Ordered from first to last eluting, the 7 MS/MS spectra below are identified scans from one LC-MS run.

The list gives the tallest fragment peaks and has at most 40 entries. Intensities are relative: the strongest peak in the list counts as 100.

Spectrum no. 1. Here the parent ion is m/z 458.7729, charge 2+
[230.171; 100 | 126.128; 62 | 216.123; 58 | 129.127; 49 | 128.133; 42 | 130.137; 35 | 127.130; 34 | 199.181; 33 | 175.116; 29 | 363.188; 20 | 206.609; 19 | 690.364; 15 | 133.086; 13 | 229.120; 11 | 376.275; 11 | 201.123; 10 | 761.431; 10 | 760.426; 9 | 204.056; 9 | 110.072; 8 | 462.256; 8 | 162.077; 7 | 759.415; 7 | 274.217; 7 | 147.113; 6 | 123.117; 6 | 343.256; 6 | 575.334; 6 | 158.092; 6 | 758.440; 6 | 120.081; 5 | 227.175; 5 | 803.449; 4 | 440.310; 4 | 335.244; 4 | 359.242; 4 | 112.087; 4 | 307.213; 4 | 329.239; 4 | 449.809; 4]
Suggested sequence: LIDIVSEK
Confidence: 90%
Other possibilities: none found
Molecular formula: C41H73N9O14; Calculated mass: 915.5277 Da; Matched intensity: 14%; Cleavages seen: 6 of 7; Stretches of unproven order: S6-E7
Explained peaks:
ion	m/z
a2	199.181
y3	363.188
y6	690.364
y4	462.256
y1	147.113
y5	575.334
b2	227.175
y7	803.449

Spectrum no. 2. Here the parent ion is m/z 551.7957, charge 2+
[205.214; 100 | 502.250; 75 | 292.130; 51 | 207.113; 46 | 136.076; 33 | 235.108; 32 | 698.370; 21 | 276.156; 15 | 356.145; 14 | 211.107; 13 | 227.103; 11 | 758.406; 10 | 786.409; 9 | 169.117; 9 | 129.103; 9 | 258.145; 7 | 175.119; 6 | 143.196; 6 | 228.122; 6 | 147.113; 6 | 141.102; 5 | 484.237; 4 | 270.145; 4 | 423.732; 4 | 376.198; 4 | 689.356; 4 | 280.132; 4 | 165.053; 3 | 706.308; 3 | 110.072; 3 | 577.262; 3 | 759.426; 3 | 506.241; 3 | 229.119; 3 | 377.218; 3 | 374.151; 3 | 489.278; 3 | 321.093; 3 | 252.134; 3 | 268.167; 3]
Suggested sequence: AYGLPVPEEK
Confidence: 99%
Other possibilities: none found
Molecular formula: C51H79N11O16; Calculated mass: 1101.5706 Da; Matched intensity: 60%; Cleavages seen: 6 of 9; Stretches of unproven order: A1-Y2, P5-V6, P7-E8
Explained peaks:
ion	m/z
y4	502.250
b3	292.130
a2	207.113
immonium Y	136.076
b2	235.108
y6	698.370
y2	276.156
int(PEE)	356.145
int(PE)	227.103
y1-H2O	129.103
y2-H2O	258.145
y1	147.113
y4-H2O	484.237
int(GLP)	268.167

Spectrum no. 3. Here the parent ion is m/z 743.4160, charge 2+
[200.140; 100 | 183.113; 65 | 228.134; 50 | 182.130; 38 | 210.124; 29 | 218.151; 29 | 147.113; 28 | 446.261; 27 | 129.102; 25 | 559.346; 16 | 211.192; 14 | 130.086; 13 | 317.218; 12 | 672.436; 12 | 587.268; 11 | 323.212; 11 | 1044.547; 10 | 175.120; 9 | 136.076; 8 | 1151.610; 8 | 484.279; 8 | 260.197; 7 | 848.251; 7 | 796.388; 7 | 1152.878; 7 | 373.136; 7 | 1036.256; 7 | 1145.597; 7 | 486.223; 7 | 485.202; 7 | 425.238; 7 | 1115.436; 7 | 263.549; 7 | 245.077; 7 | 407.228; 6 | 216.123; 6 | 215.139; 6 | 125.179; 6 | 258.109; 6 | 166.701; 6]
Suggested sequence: QVLTDEQIIEVAK
Confidence: 99%
Other possibilities: none found
Molecular formula: C65H112N16O23; Calculated mass: 1484.8086 Da; Matched intensity: 66%; Cleavages seen: 9 of 12; Stretches of unproven order: Q1-V2, D5-Q7
Explained peaks:
ion	m/z
a2	200.140
b2	228.134
b2-H2O	210.124
y2	218.151
y1	147.113
y4	446.261
y1-H2O	129.102
y5	559.346
y1-NH3	130.086
y3	317.218
y6	672.436
b3-H2O	323.212
y9	1044.547
b10-H2O	1151.610
int(EQII)	484.279
b7-H2O	796.388
int(DEQ)	373.136
y10	1145.597
int(DEQI)	486.223
b4-NH3	425.238
int(DE)	245.077
int(LT)	215.139
int(EQ)	258.109

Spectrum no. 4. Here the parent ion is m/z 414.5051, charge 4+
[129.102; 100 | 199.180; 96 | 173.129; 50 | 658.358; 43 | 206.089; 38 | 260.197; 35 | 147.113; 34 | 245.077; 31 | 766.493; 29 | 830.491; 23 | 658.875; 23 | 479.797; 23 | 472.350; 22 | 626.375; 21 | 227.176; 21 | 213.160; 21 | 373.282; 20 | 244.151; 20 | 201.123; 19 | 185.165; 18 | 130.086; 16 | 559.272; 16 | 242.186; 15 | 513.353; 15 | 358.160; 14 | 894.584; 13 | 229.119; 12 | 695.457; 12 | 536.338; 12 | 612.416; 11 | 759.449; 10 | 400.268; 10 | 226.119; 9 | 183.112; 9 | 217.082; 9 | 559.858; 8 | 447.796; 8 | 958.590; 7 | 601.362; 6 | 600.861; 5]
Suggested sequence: LLLDELKAM[Oxidation]VIRPK
Confidence: 99%
Other possibilities: none found
Molecular formula: C75H135N19O20S; Calculated mass: 1653.9851 Da; Matched intensity: 51%; Cleavages seen: 10 of 13; Stretches of unproven order: L3-D4, R12-P13
Explained peaks:
ion	m/z
y1-H2O	129.102
a2	199.180
y1	147.113
y7-CH4SO	766.493
y7	830.491
y8^2	479.797
b2	227.176
y1-NH3	130.086
y4	513.353
int(LDE)	358.160
y8-CH4SO	894.584
y6-CH4SO	695.457
y9^2	536.338
y5	612.416
y6	759.449
y3	400.268
y8-CH4SO^2	447.796
y8	958.590
y10^2+i	601.362
y10^2	600.861

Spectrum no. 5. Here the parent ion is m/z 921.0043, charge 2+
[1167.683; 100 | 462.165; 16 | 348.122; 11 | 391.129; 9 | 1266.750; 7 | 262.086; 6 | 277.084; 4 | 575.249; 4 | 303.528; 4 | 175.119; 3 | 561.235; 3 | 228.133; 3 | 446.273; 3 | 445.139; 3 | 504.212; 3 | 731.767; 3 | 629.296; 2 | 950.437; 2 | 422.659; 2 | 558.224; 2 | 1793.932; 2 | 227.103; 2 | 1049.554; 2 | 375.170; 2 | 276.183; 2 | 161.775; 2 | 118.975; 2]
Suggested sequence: INM[Oxidation]EAVPAGNIVAVTGLR
Confidence: 90%
Other possibilities: none found
Molecular formula: C79H137N23O25S; Calculated mass: 1839.9877 Da; Matched intensity: 85%; Cleavages seen: 7 of 17; Stretches of unproven order: I1-N2, P7-V14, T15-L17
Explained peaks:
ion	m/z
y12	1167.683
int(NM[Oxidation]EA)	462.165
int(M[Oxidation]EA)	348.122
int(NM[Oxidation]E)	391.129
y13	1266.750
int(NM[Oxidation])	262.086
int(M[Oxidation]E)	277.084
b5	575.249
y1	175.119
b2	228.133
y4	446.273
b4	504.212
b5-NH3	558.224
b3	375.170

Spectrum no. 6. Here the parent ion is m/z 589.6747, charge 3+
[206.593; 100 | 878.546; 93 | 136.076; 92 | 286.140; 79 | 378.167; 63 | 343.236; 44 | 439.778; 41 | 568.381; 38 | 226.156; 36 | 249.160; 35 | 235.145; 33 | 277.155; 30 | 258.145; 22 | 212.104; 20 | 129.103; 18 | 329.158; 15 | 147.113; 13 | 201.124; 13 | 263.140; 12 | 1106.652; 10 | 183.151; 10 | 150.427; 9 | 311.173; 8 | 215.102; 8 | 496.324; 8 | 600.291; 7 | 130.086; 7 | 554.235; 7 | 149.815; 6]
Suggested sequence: DGILYVDIPNVPKPVK
Confidence: 90%
Other possibilities: none found
Molecular formula: C83H135N19O23; Calculated mass: 1765.9978 Da; Matched intensity: 81%; Cleavages seen: 7 of 15; Stretches of unproven order: D1-I3, L4-V6, P9-V11, P12-K13, P14-V15
Explained peaks:
ion	m/z
y8	878.546
immonium Y	136.076
b3	286.140
int(YVD)	378.167
y3	343.236
y8^2	439.778
y5	568.381
int(PK)	226.156
int(LY-CO)	249.160
int(YV-CO)	235.145
int(LY)	277.155
a3	258.145
int(PN)	212.104
y1-H2O	129.103
y1	147.113
int(YV)	263.140
y10	1106.652
int(PNV)	311.173
int(VD)	215.102
y9^2	496.324
y1-NH3	130.086

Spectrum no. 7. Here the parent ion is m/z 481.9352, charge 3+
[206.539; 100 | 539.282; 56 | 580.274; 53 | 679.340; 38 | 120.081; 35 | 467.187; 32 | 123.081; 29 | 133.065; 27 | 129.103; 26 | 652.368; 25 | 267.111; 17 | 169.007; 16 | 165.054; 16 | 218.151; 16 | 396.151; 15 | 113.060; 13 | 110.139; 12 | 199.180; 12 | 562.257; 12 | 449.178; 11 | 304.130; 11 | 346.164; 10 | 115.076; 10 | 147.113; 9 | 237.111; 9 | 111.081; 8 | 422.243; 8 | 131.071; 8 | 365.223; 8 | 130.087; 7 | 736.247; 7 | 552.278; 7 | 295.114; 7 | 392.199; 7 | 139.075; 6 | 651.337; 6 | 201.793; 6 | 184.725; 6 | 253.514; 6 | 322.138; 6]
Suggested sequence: EHEALVLLSSFAK
Confidence: 99%
Other possibilities: none found
Molecular formula: C66H106N16O20; Calculated mass: 1442.7769 Da; Matched intensity: 54%; Cleavages seen: 10 of 12; Stretches of unproven order: E1-H2
Explained peaks:
ion	m/z
y5	539.282
b5	580.274
b6	679.340
immonium F	120.081
b4	467.187
y1-H2O	129.103
y6	652.368
b2	267.111
y2	218.151
b3	396.151
b5-H2O	562.257
b4-H2O	449.178
int(SSF-H2O)	304.130
y1	147.113
y3	365.223
y1-NH3	130.087
a5	552.278
int(SSF)	322.138

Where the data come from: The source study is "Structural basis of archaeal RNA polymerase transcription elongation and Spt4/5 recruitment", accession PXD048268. Sample from Pyrococcus furiosus. His-tag pulldown on MagneHis beads from lysed cells, acetone precipitation, SDS-PAGE with 23 gel slices, in-gel trypsin digestion, C18 nanoLC, Q Exactive HF DDA Top30; Mascot-merged results per lane. Recorded for this sample: material: His-tag affinity eluate from cell lysate; genotype: His-tagged rpoD (RNA polymerase subunit D); treatment: pulldown bait: His-tagged RNA polymerase; time: 12 hours growth; medium: half-strength SME with yeast extract, peptone, pyruvate; setting: 95 °C, anaerobic. Digestion of the proteins employed trypsin. The experiment used Q Exactive HF as its mass spectrometer.